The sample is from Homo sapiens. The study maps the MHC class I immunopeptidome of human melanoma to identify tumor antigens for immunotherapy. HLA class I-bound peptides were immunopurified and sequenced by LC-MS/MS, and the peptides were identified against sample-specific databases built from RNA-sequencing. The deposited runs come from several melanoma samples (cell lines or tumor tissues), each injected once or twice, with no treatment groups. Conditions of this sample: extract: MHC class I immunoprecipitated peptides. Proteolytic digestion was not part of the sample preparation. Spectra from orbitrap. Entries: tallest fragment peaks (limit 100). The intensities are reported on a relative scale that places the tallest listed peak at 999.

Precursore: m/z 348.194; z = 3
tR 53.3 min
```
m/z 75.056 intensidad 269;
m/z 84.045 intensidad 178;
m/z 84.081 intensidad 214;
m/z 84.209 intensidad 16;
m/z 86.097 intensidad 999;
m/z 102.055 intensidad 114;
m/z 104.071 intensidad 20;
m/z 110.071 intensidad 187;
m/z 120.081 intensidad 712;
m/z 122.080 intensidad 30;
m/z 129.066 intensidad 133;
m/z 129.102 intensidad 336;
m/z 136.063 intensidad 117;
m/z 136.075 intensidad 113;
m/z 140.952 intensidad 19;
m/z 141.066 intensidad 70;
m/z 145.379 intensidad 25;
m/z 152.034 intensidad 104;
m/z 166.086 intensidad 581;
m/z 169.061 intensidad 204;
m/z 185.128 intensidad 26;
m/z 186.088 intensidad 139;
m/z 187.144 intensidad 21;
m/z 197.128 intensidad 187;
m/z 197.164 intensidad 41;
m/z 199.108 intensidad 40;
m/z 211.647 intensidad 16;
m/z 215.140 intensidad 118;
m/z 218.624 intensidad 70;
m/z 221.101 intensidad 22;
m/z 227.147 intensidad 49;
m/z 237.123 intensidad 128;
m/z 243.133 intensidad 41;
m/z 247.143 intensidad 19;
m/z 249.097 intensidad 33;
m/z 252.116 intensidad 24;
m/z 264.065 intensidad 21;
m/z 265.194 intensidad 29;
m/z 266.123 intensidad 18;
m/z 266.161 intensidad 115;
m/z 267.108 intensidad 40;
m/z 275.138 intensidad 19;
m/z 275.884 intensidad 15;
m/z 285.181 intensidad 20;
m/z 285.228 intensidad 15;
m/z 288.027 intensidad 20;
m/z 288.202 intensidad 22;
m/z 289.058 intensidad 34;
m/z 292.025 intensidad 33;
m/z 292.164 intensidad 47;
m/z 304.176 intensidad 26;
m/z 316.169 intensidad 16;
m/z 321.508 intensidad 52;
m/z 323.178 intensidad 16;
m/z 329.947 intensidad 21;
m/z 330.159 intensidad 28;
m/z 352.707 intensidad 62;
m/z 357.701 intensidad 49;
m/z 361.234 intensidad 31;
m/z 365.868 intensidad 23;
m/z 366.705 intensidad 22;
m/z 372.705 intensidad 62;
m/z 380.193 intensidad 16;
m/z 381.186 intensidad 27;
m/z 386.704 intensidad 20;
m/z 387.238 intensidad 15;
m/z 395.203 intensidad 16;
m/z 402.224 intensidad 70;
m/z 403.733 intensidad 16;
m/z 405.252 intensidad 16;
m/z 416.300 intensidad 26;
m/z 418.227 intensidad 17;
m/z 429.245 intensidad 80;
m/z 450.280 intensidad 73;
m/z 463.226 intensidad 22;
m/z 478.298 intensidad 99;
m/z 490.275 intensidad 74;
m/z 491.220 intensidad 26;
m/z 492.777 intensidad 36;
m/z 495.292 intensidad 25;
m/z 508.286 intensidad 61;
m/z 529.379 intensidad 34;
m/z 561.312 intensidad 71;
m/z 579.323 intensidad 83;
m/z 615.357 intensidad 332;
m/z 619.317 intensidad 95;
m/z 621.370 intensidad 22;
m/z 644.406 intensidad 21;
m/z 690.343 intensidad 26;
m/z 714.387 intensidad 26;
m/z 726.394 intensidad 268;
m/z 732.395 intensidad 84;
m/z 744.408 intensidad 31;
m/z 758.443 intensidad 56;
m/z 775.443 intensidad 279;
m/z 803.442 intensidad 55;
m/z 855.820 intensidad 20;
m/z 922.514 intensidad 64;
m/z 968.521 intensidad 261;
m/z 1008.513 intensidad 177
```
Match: GQIEHKLAF
Estimated probability: 99%
Other contenders: none
Modified residues: none
Elemental formula: C48H75N13O13
Monoisotopic mass: 1041.5607 Da
Bonds covered: 6 of 8
Protein: Lipid droplet-associated hydrolase (LDAH, Q9H6V9)
Protein positions: 114-122
Neutral mass: 1041.560 Da
Matched peaks: 84.045 [E-H2O immonium], 84.081 [K-NH3 immonium], 86.097 [L/I immonium], 102.055 [E immonium], 110.071 [H immonium], 120.081 [F immonium], 166.086 [y(1)], 169.061 [b(2)-NH3], 185.128 [LA internal], 186.088 [b(2)], 215.140 [IE-CO internal], 237.123 [y(2)], 243.133 [IE internal], 249.097 [EH-H2O internal], 266.161 [HK internal], 267.108 [EH internal], 372.705 [y(6)²⁺], 380.193 [IEH internal], 395.203 [EHK internal], 403.733 [b(7)²⁺], 429.245 [y(7)²⁺], 450.280 [HKLA internal], 478.298 [y(4)], 508.286 [IEHK internal], 615.357 [y(5)], 726.394 [y(6)-H2O], 744.408 [y(6)], 968.521 [y(8)-NH3]